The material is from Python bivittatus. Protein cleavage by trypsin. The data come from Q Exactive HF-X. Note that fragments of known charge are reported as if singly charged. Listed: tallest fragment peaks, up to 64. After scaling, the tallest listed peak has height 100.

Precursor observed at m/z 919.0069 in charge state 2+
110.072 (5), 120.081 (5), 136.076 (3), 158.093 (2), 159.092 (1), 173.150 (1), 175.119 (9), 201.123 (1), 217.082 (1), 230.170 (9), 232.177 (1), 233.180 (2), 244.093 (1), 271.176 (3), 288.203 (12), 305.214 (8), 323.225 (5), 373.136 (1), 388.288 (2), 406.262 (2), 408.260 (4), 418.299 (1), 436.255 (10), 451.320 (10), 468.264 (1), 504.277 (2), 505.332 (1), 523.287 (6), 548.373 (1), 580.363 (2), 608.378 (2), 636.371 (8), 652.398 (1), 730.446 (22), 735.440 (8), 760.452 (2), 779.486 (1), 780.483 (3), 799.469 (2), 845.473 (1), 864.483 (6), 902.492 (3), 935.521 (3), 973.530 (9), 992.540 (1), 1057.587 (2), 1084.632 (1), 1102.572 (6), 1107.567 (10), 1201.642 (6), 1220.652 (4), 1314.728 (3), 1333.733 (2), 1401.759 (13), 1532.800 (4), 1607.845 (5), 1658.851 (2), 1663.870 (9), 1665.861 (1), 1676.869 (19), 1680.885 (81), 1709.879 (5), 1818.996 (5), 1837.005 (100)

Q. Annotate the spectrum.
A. 175.119 = y1 +R | 288.203 = y2 +L | 504.277 = y4 +SE | 730.446 = y6 +LI | 845.473 = y7 +D | 902.492 = y8 +G | 973.530 = y9 +A | 1102.572 = y10 +E | 1201.642 = y11 +V | 1314.728 = y12 +L | 1401.759 = y13 +S | 436.255 = b1 +[TMTpro]-M | 523.287 = b2 +S | 636.371 = b3 +L | 735.440 = b4 +V | 864.483 = b5 +E | 935.521 = b6 +A | 992.540 = b7 +G | 1107.567 = b8 +D | 1220.652 = b9 +L | 1333.733 = b10 +I | 158.093 = y1-NH3 | 271.176 = y2-NH3 | 408.260 = a1 | 608.378 = a3 | 1837.005 = precursor | 244.093 = internal-AGD | 373.136 = internal-EAGD | 305.214 = whole tag

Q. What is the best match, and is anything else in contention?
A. [TMTpro]-MSLVEAGDLISELR (secure, 99%)